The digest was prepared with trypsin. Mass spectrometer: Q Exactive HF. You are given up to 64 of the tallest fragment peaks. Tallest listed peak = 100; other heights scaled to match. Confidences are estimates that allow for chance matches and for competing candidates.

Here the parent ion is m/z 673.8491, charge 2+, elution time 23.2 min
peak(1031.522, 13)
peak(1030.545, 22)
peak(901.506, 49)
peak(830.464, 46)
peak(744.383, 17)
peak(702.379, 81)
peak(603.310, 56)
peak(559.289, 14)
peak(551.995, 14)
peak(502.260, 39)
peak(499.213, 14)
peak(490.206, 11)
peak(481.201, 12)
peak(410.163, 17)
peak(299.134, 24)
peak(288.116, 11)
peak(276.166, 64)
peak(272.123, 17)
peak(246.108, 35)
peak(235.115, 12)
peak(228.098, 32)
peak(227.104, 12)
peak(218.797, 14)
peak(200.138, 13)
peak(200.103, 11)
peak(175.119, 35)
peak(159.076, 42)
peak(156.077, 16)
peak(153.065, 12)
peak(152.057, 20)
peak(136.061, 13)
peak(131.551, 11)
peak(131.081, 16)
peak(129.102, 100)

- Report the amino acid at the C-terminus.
  Residue: arginine (R).

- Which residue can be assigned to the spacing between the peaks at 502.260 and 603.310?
  With a residue mass of 101.048, threonine (T) matches the gap of 101.050.

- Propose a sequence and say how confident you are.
  TGSAEAKVTPETR
Assignment confidence: firm
Could also be: none

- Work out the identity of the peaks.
  y6 702.379, y2 276.166, y5 603.310, y8 901.506, y7 830.464, b2 159.076, y4 502.260, y1 175.119, b3 246.108, b3-H2O 228.098, b4-H2O 299.134, y9 1030.545, b8 744.383, AEA internal 272.123, a2 131.081, b6-H2O 499.213, AK internal 200.138, PE internal 227.104, SAE internal 288.116

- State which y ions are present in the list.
  y1, y2, y4, y5, y6, y7, y8 and y9.

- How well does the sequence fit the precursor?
  Taking 673.8492 as the calculated m/z, the error equals -0.1 ppm.